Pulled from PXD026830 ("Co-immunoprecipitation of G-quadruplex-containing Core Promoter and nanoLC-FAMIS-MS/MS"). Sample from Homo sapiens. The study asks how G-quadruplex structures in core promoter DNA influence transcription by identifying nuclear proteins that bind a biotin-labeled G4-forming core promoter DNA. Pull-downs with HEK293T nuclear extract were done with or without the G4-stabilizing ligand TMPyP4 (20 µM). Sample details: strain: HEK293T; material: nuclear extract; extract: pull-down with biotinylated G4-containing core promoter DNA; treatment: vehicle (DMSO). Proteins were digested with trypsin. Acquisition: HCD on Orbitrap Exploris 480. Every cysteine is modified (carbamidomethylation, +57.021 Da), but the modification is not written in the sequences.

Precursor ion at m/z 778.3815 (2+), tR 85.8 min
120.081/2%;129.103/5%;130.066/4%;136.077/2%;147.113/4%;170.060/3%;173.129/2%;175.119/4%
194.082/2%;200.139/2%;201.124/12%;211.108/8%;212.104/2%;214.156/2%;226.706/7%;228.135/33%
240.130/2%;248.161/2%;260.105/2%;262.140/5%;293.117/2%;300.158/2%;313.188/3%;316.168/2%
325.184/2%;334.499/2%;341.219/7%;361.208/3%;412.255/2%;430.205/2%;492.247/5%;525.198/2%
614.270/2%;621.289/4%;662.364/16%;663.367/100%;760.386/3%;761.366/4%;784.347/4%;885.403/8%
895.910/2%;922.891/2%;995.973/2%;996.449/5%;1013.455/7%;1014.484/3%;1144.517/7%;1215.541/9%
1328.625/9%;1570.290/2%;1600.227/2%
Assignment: VQLAMQTYEMVDK, 0.99
Mods: none
Molecular formula: C67H110N16O22S2
Mass error: +4.0 ppm
Explained intensity: 41%
Bonds covered: 11 of 12
Peak assignments:
  129.103 y1-H2O
  136.077 imm. Y
  147.113 y1
  200.139 a2
  211.108 b2-NH3
  228.135 b2
  262.140 y2
  313.188 internal QLA
  316.168 internal LAM
  341.219 b3
  361.208 y3
  412.255 b4
  492.247 y4
  525.198 internal TYEM
  621.289 y5
  784.347 y6
  885.403 y7
  996.449 y8-NH3
  1013.455 y8
  1144.517 y9
  1215.541 y10
  1328.625 y11